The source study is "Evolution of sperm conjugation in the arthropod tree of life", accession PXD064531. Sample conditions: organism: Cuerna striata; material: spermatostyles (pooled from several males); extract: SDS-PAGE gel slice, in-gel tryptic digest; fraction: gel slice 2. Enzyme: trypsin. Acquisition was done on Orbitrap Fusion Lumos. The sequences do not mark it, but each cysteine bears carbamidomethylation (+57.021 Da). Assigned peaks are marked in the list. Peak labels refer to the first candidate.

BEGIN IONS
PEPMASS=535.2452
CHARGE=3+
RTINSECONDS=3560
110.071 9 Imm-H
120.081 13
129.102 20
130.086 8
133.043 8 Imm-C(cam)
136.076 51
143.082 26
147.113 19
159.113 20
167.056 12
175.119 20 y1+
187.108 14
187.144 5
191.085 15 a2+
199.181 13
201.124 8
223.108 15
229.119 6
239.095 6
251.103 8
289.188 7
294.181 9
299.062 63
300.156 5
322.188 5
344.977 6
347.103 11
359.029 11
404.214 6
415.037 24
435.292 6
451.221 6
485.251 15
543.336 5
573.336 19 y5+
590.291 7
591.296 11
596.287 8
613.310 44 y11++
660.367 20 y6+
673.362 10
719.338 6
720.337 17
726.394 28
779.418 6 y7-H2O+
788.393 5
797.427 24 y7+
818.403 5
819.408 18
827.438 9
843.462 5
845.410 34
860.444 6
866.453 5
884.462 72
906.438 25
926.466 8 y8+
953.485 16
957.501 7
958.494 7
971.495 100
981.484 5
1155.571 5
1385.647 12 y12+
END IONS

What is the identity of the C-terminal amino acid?
R = arginine.

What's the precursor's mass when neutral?
Neutral mass = 3 × (m/z − 1.00728) = 1602.714 Da.

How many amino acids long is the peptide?
14 amino acid residues.

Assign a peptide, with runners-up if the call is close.
SMCADLEHSPLTSR
Posterior probability: 0.99
Alternative assignments: none in contention
Apparently also in the isolation window: VSGTIQYFR, charge 2, m/z 535.79; its peaks: 187.108 b2+; 322.188 y2+; 485.251 y3+; 726.394 y5+; 827.438 y6+; 884.462 y7+; 971.495 y8+